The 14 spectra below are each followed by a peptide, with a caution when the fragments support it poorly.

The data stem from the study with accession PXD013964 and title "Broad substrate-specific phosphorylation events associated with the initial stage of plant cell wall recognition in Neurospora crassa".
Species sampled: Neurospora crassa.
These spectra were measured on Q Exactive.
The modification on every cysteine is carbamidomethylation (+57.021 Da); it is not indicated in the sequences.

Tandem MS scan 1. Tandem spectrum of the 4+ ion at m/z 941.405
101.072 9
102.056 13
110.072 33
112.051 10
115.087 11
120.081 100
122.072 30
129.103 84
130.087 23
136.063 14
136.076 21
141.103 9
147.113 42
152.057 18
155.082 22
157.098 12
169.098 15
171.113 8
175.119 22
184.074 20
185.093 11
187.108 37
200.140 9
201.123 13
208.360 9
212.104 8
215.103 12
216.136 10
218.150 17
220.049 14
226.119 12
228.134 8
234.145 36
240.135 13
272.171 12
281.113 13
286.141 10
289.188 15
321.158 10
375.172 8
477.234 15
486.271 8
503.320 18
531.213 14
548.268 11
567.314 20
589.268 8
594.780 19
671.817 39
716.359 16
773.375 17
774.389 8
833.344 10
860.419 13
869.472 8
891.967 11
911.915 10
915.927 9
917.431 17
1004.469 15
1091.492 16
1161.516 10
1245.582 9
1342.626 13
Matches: unidentified

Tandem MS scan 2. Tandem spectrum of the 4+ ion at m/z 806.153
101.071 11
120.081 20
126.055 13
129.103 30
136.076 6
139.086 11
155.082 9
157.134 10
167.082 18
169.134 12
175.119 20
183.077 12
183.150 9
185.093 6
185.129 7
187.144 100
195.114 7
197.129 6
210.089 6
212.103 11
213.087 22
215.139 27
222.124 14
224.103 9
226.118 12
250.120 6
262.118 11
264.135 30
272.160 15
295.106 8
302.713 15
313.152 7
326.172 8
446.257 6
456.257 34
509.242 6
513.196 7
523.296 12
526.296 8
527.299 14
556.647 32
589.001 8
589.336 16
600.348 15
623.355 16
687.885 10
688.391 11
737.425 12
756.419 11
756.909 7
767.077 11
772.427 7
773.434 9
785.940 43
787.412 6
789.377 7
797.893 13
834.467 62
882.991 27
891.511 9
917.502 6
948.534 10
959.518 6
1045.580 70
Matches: no confident match

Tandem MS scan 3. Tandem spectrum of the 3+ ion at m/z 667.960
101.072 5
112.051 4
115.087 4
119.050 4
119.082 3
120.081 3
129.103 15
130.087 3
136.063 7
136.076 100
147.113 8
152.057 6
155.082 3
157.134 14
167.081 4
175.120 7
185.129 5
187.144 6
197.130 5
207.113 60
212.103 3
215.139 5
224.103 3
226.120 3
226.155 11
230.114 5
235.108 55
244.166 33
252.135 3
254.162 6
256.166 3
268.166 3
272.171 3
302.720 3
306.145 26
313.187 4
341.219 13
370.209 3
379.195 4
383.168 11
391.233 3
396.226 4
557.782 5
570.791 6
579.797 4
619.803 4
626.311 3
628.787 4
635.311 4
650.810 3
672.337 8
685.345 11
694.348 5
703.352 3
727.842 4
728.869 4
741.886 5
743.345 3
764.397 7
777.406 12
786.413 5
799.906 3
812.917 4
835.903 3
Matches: unassigned

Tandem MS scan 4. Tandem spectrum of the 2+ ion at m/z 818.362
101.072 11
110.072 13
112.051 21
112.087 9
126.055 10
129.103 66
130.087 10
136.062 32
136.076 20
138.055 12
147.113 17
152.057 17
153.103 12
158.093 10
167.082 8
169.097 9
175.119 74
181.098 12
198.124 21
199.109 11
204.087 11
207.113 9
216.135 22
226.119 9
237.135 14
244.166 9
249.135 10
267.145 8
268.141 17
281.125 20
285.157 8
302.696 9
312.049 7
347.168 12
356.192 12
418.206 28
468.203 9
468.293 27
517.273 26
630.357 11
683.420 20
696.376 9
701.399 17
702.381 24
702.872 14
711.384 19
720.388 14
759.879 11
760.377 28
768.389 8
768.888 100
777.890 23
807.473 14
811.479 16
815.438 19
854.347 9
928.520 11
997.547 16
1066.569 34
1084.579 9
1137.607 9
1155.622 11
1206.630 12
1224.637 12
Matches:
* KSS[Phospho]ASS[Phospho]LNAIVAGDR (moderate)
* KSS[Phospho]AS[Phospho]SLNAIVAGDR (very weak)
* KS[Phospho]SASS[Phospho]LNAIVAGDR (very weak)
Too few site-determining ions to place the modification firmly.
Assigned peaks (best match):
R-NH3 immonium: 112.087
y(1)-NH3: 158.093
y(1): 175.119
b(2)-H2O: 198.124
b(2)-NH3: 199.109
b(2): 216.135
b(3)-H3PO4: 285.157
y(3): 347.168
b(4)-H3PO4: 356.192
y(4): 418.206
y(5): 517.273
y(6): 630.357
y(7): 701.399
y(8): 815.438
y(9): 928.520
y(10)-H3PO4: 997.547
y(11)-H3PO4: 1084.579
y(12)-H3PO4: 1155.622

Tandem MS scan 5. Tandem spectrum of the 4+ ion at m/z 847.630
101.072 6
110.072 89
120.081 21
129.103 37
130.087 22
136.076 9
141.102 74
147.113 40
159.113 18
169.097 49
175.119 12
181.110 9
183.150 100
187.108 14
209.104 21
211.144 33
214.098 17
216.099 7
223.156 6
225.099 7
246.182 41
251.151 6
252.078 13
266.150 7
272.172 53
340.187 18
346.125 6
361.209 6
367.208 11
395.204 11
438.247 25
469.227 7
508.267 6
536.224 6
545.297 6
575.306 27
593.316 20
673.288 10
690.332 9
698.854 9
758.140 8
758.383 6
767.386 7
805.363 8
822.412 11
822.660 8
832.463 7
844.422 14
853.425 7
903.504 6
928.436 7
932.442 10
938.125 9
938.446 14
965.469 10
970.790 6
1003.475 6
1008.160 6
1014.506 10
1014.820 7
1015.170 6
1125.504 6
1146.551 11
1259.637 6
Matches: none found

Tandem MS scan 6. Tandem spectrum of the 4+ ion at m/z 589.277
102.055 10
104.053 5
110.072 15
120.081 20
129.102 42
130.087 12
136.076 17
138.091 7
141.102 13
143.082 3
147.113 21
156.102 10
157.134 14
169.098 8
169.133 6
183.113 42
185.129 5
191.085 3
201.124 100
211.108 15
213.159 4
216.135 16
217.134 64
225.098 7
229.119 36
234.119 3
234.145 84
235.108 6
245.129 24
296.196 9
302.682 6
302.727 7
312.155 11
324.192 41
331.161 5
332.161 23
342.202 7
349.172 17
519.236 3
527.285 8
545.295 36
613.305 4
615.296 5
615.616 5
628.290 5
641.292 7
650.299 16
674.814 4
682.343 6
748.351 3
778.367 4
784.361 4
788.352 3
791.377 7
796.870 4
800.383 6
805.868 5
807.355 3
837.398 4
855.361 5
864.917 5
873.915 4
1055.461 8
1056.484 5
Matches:
* EVLAPFSMSHTNGRTT[Phospho]PVDSK (weak)
* EVLAPFSMSHTNGRT[Phospho]TPVDSK (very weak)
* EVLAPFSMSHT[Phospho]NGRTTPVDSK (very weak)
Too few site-determining ions to place the modification firmly.
Assigned peaks (best match):
a(1): 102.055
M immonium: 104.053
H immonium: 110.072
F immonium: 120.081
y(1)-H2O: 129.102
y(1)-NH3: 130.087
int AP-CO: 141.102
y(1): 147.113
int LA-CO: 157.134
int AP: 169.098
int LA: 185.129
a(2): 201.124
b(2)-H2O: 211.108
int VL: 213.159
y(2)-H2O: 216.135
int PF-CO: 217.134
int SH: 225.098
b(2): 229.119
y(2): 234.145
int FS: 235.108
int PF: 245.129
int PVD: 312.155
b(3)-H2O: 324.192
y(3)-H2O: 331.161
int PFS: 332.161
b(3): 342.202
y(3): 349.172
y(5)-H2O: 527.285
y(5): 545.295
y(11) 2+: 628.290
y(15)-H3PO4 2+: 800.383
y(16)-H3PO4 2+: 873.915

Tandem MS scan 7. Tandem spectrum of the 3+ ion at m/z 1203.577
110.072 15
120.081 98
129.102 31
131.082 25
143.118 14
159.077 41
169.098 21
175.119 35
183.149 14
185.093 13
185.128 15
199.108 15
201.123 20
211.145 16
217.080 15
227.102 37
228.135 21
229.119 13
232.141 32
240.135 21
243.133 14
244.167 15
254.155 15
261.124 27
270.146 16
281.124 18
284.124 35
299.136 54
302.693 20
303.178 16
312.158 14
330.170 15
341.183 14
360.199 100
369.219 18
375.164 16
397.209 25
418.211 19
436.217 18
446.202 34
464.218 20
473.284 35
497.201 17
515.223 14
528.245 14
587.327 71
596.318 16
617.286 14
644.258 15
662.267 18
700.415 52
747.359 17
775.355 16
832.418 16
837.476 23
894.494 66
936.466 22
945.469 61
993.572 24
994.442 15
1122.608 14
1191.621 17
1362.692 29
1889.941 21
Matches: unidentified

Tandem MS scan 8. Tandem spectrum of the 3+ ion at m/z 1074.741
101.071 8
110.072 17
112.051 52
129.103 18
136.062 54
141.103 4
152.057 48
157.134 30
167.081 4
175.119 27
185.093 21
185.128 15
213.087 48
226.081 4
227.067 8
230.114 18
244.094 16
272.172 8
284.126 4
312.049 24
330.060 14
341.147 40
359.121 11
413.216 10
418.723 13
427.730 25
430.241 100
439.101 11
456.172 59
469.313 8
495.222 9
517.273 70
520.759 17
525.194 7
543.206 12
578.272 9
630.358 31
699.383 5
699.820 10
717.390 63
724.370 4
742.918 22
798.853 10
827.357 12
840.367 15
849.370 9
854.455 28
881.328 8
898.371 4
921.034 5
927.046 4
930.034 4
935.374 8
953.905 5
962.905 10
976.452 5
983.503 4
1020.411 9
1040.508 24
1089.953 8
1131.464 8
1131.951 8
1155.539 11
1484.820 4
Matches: not identified

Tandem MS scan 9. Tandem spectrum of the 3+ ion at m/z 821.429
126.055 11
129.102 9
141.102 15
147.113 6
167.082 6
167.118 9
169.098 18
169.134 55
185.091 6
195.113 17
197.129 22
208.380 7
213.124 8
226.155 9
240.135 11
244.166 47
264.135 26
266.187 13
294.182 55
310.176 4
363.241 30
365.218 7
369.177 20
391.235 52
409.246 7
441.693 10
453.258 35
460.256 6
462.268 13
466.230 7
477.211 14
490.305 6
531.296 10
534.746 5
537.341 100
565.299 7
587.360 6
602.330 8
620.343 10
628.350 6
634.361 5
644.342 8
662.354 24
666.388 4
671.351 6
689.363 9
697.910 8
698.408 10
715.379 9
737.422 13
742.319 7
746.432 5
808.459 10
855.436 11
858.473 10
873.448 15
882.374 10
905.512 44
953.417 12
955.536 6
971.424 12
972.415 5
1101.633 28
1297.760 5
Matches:
* S[Phospho]PSPPPVASAPPPVPVPAAEPPVPK (weak)
* SPSPPPVAS[Phospho]APPPVPVPAAEPPVPK (very weak)
* SPS[Phospho]PPPVASAPPPVPVPAAEPPVPK (very weak)
Too few site-determining ions to place the modification firmly.
Assigned peaks (best match):
y(1)-H2O: 129.102
y(1): 147.113
b(2)-H3PO4: 167.082
y(2)-H2O: 226.155
int PAA: 240.135
y(2): 244.166
int PPV: 294.182
int PPVA: 365.218
int PAAE: 369.177
int PPPV: 391.235
y(9) 2+: 453.258
int PPPVA: 462.268
int PAAEP: 466.230
int PPVPV: 490.305
y(5): 537.341
int PVPAAE: 565.299
int PPPVPV: 587.360
b(7)-H3PO4: 644.342
y(6): 666.388
y(14) 2+: 697.910
y(14) 2+ isotope: 698.408
b(8)-H3PO4: 715.379
y(7): 737.422
b(7): 742.319
y(15) 2+: 746.432
y(8): 808.459
b(10)-H3PO4: 873.448
b(9)-H2O: 882.374
y(9): 905.512
b(10)-H2O: 953.417
b(10): 971.424
b(10) isotope: 972.415
y(11): 1101.633
y(13): 1297.760

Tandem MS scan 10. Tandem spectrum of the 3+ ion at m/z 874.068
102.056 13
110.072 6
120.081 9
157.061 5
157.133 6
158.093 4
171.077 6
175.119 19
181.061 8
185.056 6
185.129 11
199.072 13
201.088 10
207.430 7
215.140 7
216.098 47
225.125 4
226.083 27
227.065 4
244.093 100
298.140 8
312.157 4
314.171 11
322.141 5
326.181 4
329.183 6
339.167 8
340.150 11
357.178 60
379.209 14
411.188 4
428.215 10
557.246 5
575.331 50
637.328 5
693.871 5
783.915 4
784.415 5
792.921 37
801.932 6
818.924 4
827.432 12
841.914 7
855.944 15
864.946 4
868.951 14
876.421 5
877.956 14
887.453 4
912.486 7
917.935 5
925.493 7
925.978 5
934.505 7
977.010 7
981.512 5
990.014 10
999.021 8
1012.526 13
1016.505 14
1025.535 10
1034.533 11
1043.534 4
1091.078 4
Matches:
* NELAELTS[Phospho]PTLTRPGSMS[Phospho]PVGFR (moderate)
* NELAELTS[Phospho]PTLTRPGS[Phospho]MSPVGFR (very weak)
* NELAELTS[Phospho]PTLT[Phospho]RPGSMSPVGFR (very weak)
Too few site-determining ions to place the modification firmly.
Assigned peaks (best match):
E immonium: 102.056
F immonium: 120.081
int LA-CO: 157.133
y(1)-NH3: 158.093
y(1): 175.119
int LA: 185.129
int AE: 201.088
int LT: 215.140
a(2): 216.098
b(2)-H2O: 226.083
b(2)-NH3: 227.065
b(2): 244.093
int ELA: 314.171
a(3): 329.183
b(3)-H2O: 339.167
b(3)-NH3: 340.150
b(3): 357.178
y(3): 379.209
b(4)-NH3: 411.188
b(4): 428.215
y(5): 575.331
y(12)-H3PO4 2+: 637.328
y(13)-H3PO4 2+: 693.871
y(15)-H3PO4 2+: 792.921
y(15) 2+: 841.914
y(16)-H3PO4 2+: 876.421
y(10)-H3PO4: 1016.505

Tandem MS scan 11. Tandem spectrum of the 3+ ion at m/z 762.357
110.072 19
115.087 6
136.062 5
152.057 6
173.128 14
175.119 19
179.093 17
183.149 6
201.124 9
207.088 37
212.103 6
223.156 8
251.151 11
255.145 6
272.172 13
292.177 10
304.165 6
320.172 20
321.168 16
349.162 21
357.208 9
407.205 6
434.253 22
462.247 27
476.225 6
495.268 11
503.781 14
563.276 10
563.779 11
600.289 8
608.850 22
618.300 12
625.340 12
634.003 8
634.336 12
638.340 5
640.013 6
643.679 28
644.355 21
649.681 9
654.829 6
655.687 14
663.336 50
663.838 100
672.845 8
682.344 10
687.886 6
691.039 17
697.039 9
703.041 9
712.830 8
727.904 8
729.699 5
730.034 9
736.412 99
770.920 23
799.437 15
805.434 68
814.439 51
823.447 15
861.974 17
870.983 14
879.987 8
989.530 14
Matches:
* AAS[Phospho]HLSS[Phospho]PSAPLPQRPQQPR (very strong)
Matched intensity: 37%
Residues the ladder does not order: A1-S7, S9-A10, P11-L12, P13-R15, P16-Q18
Assigned peaks:
H immonium: 110.072
a(2): 115.087
y(1): 175.119
b(3)-H3PO4: 212.103
y(2)-NH3: 255.145
y(2): 272.172
b(4)-H3PO4: 349.162
b(5)-H3PO4: 462.247
y(8)-NH3 2+: 495.268
y(8) 2+: 503.781
y(10) 2+: 608.850
y(5): 625.340
y(12) 2+: 687.886
y(13)-NH3 2+: 727.904
p-H3PO4 3+: 729.699
p-H3PO4 3+ isotope: 730.034
y(13) 2+: 736.412
y(14)-H3PO4 2+: 770.920
y(15)-H3PO4 2+: 814.439
y(16)-H3PO4 2+: 870.983
y(8)-NH3: 989.530

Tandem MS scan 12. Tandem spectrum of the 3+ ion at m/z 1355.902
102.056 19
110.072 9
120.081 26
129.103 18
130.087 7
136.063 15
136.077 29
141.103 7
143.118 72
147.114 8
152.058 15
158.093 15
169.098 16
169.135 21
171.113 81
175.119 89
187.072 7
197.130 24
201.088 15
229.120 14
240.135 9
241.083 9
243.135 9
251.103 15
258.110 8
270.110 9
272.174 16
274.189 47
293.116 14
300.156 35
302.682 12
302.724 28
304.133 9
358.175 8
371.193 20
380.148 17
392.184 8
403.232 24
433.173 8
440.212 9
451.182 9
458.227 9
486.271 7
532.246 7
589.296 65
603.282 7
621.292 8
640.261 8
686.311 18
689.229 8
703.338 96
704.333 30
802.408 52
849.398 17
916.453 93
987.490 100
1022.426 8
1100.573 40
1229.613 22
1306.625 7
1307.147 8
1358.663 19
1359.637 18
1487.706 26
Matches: not identified

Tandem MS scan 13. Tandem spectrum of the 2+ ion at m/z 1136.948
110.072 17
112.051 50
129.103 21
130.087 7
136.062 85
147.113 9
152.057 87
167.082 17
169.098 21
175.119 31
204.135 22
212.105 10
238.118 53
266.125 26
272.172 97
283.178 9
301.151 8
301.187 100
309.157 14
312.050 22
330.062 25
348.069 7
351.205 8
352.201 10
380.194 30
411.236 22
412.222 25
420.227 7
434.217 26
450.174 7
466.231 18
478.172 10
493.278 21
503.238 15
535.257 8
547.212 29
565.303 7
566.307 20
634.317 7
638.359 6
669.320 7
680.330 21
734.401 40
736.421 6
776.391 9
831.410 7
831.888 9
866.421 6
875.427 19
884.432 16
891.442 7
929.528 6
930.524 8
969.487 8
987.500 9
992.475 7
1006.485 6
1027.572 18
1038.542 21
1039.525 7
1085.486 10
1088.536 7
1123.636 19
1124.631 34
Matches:
* AAS[Phospho]PALS[Phospho]DVDTPSS[Phospho]PAHQPGK (moderate)
* AAS[Phospho]PALSDVDT[Phospho]PSS[Phospho]PAHQPGK (very weak)
Too few site-determining ions to place the modification firmly.
Assigned peaks (best match):
H immonium: 110.072
y(1)-H2O: 129.103
y(1)-NH3: 130.087
y(1): 147.113
y(2): 204.135
b(3)-H3PO4: 212.105
y(3)-H2O: 283.178
y(3): 301.187
b(4)-H3PO4: 309.157
b(5)-H3PO4: 380.194
y(4)-H2O: 411.236
y(4)-NH3: 412.222
int PAHQ: 434.217
a(5): 450.174
b(5): 478.172
b(6)-H3PO4: 493.278
y(5): 566.307
y(7): 734.401
y(10)-H3PO4: 987.500
y(10): 1085.486

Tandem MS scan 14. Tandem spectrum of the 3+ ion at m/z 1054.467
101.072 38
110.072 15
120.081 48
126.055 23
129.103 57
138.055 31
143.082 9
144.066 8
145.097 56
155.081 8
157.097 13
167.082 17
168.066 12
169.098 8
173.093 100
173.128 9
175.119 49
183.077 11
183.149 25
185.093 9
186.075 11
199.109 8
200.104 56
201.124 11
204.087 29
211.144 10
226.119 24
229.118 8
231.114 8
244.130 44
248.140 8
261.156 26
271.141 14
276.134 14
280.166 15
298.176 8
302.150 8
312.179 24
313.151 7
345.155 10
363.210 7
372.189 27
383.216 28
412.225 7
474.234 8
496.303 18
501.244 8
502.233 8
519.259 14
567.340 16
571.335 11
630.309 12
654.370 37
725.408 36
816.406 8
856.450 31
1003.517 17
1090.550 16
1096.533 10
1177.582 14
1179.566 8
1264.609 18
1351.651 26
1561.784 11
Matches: no confident match